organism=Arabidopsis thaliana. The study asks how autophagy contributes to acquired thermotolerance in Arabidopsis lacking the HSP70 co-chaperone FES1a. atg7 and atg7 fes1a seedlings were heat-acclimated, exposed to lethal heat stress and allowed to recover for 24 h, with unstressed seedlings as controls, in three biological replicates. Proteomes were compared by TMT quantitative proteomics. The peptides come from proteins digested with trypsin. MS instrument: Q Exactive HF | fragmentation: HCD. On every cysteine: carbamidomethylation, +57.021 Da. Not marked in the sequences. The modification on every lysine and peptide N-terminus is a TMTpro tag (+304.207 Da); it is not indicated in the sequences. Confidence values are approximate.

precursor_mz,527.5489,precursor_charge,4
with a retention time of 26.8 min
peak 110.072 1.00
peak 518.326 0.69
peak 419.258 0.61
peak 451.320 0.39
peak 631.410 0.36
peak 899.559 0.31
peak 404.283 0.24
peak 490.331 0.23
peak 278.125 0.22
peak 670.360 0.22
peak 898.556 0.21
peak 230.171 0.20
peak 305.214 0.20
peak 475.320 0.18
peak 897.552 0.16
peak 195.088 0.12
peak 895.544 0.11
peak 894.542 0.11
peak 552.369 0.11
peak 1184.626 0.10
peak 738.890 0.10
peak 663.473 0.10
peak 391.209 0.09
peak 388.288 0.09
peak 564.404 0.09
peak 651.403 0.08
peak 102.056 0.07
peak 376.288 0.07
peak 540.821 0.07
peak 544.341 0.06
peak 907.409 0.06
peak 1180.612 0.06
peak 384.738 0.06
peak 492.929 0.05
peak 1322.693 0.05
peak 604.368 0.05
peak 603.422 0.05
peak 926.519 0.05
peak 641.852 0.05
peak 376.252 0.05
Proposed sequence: NVIHGSDSVESARK
Certainty: 99%
Other contenders: none
Modified residues: only the fixed ones | Elemental formula: C77[13C]14H153N23[15N]4O29 | Theoretical neutral mass: 2106.1679 Da | Share of listed intensity explained: 60% | Cleavages seen: 7 of 13 | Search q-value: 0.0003 | Protein match: Nucleoside diphosphate kinase 1 (NDK1, P39207) | Residues: 112-125 | Taxon: Arabidopsis thaliana | Order taken from the database: S6-D7, S8-R13
Annotated peaks:
110.072 immonium H
518.326 b2
419.258 b1
451.320 y1
631.410 b3
490.331 a2
670.360 y10 2+
305.214 whole tag
195.088 internal HG
738.890 y11 2+
102.056 immonium E
540.821 y7 2+
384.738 b4 2+
492.929 y11 3+
1322.693 y10-NH3
641.852 y9 2+